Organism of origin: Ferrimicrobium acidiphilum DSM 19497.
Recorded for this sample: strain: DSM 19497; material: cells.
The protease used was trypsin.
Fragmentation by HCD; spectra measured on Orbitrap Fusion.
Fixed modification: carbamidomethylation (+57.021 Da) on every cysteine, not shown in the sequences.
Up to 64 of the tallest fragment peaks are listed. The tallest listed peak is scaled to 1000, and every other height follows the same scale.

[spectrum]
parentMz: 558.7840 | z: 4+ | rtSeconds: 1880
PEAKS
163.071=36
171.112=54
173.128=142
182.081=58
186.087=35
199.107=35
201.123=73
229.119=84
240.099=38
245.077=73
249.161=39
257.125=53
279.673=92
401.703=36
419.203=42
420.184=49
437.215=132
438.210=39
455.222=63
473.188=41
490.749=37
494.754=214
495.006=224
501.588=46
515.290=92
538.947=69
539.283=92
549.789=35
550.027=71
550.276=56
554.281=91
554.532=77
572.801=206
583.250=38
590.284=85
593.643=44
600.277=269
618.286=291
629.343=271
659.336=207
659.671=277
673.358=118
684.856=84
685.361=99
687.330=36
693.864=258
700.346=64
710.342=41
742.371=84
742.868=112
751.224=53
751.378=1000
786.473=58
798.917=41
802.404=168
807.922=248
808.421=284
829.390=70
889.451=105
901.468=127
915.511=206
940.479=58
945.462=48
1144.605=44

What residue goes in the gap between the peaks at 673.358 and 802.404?
The residue mass of glutamate (E) is 129.043, which matches the gap of 129.046.

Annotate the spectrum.
171.11 internal-PT-CO, 186.09 b2, 199.11 internal-PT, 201.12 internal-LD-CO, 229.12 internal-LD, 240.10 b3-NH3, 245.08 internal-DE, 257.13 b3, 279.67 y5++, 401.70 y7++, 437.22 b5-H2O, 455.22 b5, 473.19 internal-DELD, 494.75 y17++++, 495.01 y17++++ iso1, 515.29 y9++, 538.95 y14+++, 539.28 y14+++ iso1, 554.28 p-H2O++++, 554.53 p-NH3++++, 572.80 y10++, 590.28 internal-PTYLD, 600.28 b6-H2O, 618.29 b6, 629.34 y11++, 659.34 y17+++, 659.67 y17+++ iso1, 673.36 y6, 684.86 y12-H2O++, 685.36 y12-H2O++ iso1, 693.86 y12++, 742.37 y13-H2O++, 742.87 y13-NH3++, 751.38 y13++, 798.92 y14-H2O++, 802.40 y7, 807.92 y14++, 808.42 y14++ iso1, 829.39 b15-NH3++, 889.45 y15++, 901.47 y8, 1144.61 y10

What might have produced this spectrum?
QGAPTYLDELDKVEDTGRPK 99%